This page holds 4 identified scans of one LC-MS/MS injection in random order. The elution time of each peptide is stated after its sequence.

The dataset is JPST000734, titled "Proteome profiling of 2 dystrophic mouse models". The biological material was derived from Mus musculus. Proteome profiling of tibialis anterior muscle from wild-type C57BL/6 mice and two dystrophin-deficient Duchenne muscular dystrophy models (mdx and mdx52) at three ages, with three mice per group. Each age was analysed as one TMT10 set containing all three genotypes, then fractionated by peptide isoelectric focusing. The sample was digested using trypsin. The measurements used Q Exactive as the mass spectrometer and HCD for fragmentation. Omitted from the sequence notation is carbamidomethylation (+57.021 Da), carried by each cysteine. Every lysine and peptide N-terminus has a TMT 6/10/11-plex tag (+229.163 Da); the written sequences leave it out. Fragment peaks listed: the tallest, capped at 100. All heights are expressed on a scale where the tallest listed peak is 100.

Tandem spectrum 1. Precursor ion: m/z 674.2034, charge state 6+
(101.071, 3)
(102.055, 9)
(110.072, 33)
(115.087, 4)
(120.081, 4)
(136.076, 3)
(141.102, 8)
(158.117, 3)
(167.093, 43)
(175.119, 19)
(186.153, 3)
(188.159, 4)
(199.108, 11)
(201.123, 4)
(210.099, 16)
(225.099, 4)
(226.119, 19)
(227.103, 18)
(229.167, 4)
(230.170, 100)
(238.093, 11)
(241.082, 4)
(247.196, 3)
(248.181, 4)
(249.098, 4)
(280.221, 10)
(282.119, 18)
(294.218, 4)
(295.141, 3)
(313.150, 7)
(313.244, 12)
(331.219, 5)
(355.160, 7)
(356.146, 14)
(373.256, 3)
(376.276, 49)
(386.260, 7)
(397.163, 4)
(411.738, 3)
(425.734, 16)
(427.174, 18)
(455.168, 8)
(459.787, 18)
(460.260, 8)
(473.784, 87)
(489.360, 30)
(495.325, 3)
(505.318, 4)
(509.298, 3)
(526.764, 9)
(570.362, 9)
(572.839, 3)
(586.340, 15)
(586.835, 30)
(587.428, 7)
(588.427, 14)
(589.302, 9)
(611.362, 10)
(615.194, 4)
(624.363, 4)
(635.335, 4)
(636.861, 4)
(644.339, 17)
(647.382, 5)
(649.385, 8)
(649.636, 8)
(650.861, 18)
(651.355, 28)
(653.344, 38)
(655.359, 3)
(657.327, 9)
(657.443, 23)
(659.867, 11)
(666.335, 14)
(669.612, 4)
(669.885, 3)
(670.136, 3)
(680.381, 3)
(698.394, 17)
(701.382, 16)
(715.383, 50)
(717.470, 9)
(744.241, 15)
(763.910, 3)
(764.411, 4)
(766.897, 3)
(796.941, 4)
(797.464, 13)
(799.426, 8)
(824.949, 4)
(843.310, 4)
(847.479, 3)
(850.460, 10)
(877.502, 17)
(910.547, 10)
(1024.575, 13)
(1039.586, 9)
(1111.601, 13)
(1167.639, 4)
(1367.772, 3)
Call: TEEKPEEEPAPEEHKPQSLQELVSHTVVR, probability 0.90
Fragment assignments: 175.119: y1 | 373.256: y3 | 611.362: y5 | 698.394: y6 | 797.464: y7 | 910.547: y8 | 1039.586: y9 | 1167.639: y10 | 1367.772: y12 | 796.941: y14^2+ | 331.219: b1 | 460.260: b2 | 589.302: b3 | 473.784: b4^2+ | 586.835: b6^2+ | 651.355: b7^2+ | 680.381: y6-H2O | 295.141: int PQS-H2O | 313.150: int PQS | 356.146: int PEE | 624.363: int EHK | 850.460: int PEEHK | 101.071: imm Q | 102.055: imm E | 110.072: imm H | 230.170: intact tag
tR = 38.8 min

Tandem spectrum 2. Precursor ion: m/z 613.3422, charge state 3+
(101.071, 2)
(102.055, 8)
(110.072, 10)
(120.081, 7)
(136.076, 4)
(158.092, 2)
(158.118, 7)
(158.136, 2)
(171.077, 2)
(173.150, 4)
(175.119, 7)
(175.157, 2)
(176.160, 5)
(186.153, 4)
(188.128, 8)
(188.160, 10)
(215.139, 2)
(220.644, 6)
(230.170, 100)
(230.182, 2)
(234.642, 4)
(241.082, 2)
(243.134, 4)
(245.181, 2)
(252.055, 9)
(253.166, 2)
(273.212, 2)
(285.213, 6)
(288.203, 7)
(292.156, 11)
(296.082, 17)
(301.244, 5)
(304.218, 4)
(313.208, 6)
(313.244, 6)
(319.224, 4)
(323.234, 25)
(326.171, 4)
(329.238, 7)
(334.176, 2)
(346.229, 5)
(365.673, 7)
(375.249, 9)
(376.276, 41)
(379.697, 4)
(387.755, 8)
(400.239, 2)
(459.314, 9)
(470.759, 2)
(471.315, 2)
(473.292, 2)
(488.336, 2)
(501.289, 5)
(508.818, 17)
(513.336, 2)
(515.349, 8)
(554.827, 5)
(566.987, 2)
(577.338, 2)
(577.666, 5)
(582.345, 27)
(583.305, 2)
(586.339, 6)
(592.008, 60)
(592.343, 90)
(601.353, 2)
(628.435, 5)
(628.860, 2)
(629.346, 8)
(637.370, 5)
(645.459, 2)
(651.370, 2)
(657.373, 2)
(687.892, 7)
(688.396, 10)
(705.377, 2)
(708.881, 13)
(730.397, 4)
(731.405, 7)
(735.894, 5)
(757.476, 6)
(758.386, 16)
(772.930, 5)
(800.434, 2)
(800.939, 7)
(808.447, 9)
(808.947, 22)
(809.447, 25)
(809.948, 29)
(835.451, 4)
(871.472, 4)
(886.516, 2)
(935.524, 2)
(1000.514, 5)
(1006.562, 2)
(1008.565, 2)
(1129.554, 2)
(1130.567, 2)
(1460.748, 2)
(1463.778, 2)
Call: M(+15.99)STQELEELRK, probability 0.99
Fragment assignments: 376.276: y1 | 645.459: y3 | 323.234: y3^2+ | 387.755: y4^2+ | 508.818: y6^2+ | 637.370: y8^2+ | 687.892: y9^2+ | 731.405: y10^2+ | 515.349: y2-NH3 | 628.435: y3-NH3 | 757.476: y4-NH3 | 886.516: y5-NH3 | 628.860: y8-NH3^2+ | 400.239: b2-CH4SO | 501.289: b3-CH4SO | 629.346: b4-CH4SO | 758.386: b5-CH4SO | 871.472: b6-CH4SO | 1000.514: b7-CH4SO | 1129.554: b8-CH4SO | 592.008: parent-CH4SO^3+ | 101.071: imm Q | 102.055: imm E | 230.170: intact tag | 592.343: parent-CH4SO^3+ isotope | 688.396: y9^2+ isotope | 1130.567: b8-CH4SO isotope
tR = 32.5 min

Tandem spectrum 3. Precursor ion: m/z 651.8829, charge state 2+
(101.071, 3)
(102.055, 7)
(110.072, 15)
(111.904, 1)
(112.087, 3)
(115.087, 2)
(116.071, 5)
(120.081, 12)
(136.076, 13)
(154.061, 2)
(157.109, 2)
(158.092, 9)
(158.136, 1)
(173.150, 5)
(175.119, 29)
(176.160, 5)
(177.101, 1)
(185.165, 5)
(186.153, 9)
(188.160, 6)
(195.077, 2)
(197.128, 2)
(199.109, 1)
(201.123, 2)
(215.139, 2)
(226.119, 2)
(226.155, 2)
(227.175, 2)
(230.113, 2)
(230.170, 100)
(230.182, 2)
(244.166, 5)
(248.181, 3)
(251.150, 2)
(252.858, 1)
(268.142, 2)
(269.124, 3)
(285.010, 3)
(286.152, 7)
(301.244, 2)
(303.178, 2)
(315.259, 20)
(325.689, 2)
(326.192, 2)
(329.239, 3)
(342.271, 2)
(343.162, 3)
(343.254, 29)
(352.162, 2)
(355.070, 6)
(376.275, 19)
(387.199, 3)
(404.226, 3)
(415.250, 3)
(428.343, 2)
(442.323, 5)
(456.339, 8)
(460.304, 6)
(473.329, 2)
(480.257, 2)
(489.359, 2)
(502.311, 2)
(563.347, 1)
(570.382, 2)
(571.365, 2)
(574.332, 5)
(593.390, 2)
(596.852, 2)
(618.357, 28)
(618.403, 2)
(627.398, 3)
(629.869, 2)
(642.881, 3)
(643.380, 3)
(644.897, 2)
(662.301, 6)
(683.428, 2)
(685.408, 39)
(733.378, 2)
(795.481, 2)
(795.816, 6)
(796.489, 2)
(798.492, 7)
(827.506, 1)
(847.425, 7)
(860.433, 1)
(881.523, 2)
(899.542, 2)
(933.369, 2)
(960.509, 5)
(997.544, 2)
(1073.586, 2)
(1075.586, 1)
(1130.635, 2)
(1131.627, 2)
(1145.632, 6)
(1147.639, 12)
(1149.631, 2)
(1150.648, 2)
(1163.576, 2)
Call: LINDLTTQR, probability 0.99
Fragment assignments: 175.119: y1 | 303.178: y2 | 404.226: y3 | 618.357: y5 | 733.378: y6 | 847.425: y7 | 960.509: y8 | 343.254: b1 | 456.339: b2 | 570.382: b3 | 685.408: b4 | 798.492: b5 | 899.542: b6 | 157.109: y1-H2O | 158.092: y1-NH3 | 286.152: y2-NH3 | 387.199: y3-NH3 | 881.523: b6-H2O | 315.259: a1 | 428.343: a2 | 642.881: parent-H2O^2+ | 343.162: int IND | 101.071: imm Q | 112.087: imm R-NH3 | 230.170: intact tag | 643.380: parent-H2O^2+ isotope
tR = 43.3 min

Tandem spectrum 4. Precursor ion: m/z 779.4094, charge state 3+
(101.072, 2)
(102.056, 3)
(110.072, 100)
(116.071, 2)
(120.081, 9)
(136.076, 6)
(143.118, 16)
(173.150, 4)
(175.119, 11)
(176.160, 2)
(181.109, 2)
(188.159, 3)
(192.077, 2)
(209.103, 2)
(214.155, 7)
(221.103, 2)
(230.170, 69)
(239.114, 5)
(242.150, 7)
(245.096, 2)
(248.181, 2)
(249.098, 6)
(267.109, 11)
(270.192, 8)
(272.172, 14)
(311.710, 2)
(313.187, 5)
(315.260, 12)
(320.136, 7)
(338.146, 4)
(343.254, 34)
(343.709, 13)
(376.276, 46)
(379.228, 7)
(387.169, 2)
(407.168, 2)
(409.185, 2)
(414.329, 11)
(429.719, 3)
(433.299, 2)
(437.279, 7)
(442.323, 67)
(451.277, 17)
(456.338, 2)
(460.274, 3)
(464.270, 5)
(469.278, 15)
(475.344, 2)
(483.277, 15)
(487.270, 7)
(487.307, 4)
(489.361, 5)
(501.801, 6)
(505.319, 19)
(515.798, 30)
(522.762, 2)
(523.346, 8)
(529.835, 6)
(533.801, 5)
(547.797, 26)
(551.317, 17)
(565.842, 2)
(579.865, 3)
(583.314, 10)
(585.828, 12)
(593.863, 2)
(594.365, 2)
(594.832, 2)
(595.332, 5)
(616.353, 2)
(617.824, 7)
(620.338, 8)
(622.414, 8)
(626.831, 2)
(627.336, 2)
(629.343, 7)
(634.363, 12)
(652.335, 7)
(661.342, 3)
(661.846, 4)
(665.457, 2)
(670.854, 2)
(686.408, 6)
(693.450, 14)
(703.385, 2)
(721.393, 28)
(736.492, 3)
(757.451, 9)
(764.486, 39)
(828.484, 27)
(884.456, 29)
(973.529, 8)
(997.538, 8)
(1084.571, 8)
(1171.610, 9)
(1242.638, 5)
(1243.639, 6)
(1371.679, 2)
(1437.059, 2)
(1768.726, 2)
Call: LVPM(+15.99)AAHEASSLYSEEK, probability 0.99
Fragment assignments: 376.276: y1 | 505.319: y2 | 634.363: y3 | 721.393: y4 | 884.456: y5 | 997.538: y6 | 1084.571: y7 | 1171.610: y8 | 1242.638: y9 | 1371.679: y10 | 343.254: b1 | 442.323: b2 | 686.408: b4 | 757.451: b5 | 828.484: b6 | 483.277: b7^2+ | 547.797: b8^2+ | 583.314: b9^2+ | 626.831: b10^2+ | 487.307: y2-H2O | 616.353: y3-H2O | 703.385: y4-H2O | 622.414: b4-CH4SO | 693.450: b5-CH4SO | 764.486: b6-CH4SO | 617.824: b10-H2O^2+ | 661.342: b11-H2O^2+ | 315.260: a1 | 414.329: a2 | 181.109: int AH-CO | 209.103: int AH | 239.114: int HE-CO | 245.096: int PM(+15.99) | 249.098: int HE-H2O | 267.109: int HE | 320.136: int AHE-H2O | 338.146: int AHE | 387.169: int PM(+15.99)AA | 409.185: int AAHE | 102.056: imm E | 110.072: imm H | 136.076: imm Y | 230.170: intact tag | 627.336: b10^2+ isotope | 661.846: b11-H2O^2+ isotope | 1243.639: y9 isotope
tR = 43.6 min